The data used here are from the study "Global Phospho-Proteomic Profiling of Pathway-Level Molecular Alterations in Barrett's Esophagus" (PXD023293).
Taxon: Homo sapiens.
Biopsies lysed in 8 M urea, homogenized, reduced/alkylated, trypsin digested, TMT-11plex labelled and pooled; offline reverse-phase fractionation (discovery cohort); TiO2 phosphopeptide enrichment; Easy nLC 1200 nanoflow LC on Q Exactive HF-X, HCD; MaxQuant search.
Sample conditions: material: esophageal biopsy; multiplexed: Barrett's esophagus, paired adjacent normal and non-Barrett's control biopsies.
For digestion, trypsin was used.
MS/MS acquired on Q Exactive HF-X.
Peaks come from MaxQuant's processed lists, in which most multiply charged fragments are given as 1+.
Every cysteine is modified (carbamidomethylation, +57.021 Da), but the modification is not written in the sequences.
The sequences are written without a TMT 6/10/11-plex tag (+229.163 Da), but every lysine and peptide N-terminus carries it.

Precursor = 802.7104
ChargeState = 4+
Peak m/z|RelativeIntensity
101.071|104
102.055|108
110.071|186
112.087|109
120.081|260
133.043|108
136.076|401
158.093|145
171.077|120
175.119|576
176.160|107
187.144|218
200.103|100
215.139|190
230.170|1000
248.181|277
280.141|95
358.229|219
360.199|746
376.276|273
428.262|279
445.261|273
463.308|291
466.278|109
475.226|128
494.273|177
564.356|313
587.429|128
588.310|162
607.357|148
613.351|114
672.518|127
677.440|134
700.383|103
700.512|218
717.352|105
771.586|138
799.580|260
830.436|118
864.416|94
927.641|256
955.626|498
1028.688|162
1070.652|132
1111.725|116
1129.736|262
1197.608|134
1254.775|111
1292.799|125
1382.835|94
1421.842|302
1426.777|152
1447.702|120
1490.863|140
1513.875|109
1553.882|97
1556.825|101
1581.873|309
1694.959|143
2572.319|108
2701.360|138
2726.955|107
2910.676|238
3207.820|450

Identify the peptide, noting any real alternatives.
KLVQTTYECLMQAIDAVKPGVR
Probability correct: 0.99
Alternatives: none in contention

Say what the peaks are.
175.119,y1
428.262,y4
955.626,y7
1070.652,y8
1254.775,y10
1382.835,y11
1513.875,y12
587.429,b1
700.512,b2
799.580,b3
927.641,b4
1028.688,b5
1129.736,b6
1292.799,b7
1421.842,b8
1581.873,b9
1694.959,b10
158.093,y1-NH3
1111.725,b6-H2O
672.518,a2
771.586,a3
1553.882,a9
3207.820,p
101.071,immonium Q
102.055,immonium E
112.087,immonium R-NH3
133.043,immonium C(cam)
136.076,immonium Y
230.170,tag ion